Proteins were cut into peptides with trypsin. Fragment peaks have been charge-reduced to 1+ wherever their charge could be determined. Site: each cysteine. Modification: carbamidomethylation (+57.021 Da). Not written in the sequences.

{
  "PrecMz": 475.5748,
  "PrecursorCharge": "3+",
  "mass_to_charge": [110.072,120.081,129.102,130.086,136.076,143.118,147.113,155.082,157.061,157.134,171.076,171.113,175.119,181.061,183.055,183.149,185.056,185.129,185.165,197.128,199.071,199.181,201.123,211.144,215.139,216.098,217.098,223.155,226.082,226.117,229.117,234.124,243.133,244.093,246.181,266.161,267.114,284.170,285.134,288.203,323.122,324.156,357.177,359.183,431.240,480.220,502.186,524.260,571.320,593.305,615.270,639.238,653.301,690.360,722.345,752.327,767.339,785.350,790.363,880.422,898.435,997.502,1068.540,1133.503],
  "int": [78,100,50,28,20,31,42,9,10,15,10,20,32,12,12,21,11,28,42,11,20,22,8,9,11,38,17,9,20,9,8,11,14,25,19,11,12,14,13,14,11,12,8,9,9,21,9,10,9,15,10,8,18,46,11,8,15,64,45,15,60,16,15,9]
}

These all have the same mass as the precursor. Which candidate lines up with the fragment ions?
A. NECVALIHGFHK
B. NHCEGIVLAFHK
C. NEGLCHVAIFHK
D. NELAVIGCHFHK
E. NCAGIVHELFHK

D
Matches among the b and y ions: 4 for A, 3 for B, 4 for C, 9 for D and 3 for E.

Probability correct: 99%
Matched peaks: 110.072 Imm-H | 120.081 Imm-F | 129.102 y1-H2O | 130.086 y1-NH3 | 147.113 y1 | 216.098 a2 | 226.082 b2-H2O | 244.093 b2 | 266.161 y2-H2O | 284.170 y2 | 357.177 b3 | 431.240 y3 | 502.186 int(GCHF) | 785.350 y6 | 898.435 y7 | 997.502 y8 | 1068.540 y9